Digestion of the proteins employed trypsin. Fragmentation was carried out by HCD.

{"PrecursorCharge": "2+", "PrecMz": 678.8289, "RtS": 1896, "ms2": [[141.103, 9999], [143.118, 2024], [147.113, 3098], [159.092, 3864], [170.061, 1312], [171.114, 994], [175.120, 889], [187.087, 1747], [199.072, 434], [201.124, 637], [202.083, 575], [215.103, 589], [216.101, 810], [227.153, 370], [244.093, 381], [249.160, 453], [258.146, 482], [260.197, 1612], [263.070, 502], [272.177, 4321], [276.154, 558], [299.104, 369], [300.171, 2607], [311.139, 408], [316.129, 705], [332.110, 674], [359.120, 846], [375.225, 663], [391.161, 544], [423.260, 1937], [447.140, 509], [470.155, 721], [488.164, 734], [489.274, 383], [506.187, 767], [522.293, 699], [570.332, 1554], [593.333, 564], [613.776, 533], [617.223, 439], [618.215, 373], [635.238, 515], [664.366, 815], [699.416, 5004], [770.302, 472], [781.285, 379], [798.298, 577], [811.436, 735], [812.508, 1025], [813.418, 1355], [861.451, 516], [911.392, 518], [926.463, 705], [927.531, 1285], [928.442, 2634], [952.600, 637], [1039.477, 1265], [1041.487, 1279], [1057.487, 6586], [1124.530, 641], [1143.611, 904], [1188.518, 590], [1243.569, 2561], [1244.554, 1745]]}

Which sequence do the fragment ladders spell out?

The precursor ion (m/z 678.8289, charge 2+) has a neutral mass of 1355.643 Da.

Reading from the C-terminal end, the y series starts at water plus a proton (19.018):
y1 147.113: +128.095 = K
y2 260.197: +113.084 = L/I
y3 423.260: +163.063 = Y
y4 570.332: +147.072 = F
y6 813.418: +243.086 = possibly D + Q, or E + N, or G + W (order not shown)
y7 928.442: +115.024 = D
y8 1057.487: +129.045 = E
y9 1243.569: +186.082 = W
From: last y ion; to: whole peptide (MH+); difference: 113.08 = L/I

Reading, N- to C-terminus: LWED(243.086 Da)FYLK (unresolved stretches are given as masses). L stands for leucine or isoleucine, which have the same mass.

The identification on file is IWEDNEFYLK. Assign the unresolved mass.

- NE: calculated 243.086, observed 243.086
Calculated mass 1355.640 Da; observed 1355.643 Da.

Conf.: almost certain, 99%
Ion assignments:
147.113: y1
260.197: y2
423.260: y3
570.332: y4
813.418: y6
928.442: y7
1057.487: y8
1243.569: y9
300.171: b2
1039.477: y8-H2O
613.776: y9-NH3(2+)
770.302: b6-NH3
272.177: a2
244.093: int. NE
311.139: int. FY
316.129: int. WE
359.120: int. EDN
391.161: int. NEF
488.164: int. EDNE
506.187: int. DNEF
159.092: immonium W
Another precursor seems to contribute: AVM(+15.99)DDFAAFVEK (2+, m/z 679.82): b2 171.114, y2 276.154, y3 375.225, y4 522.293, y5 593.333, y6 664.366, y7 811.436, y8 926.463, y9 1041.487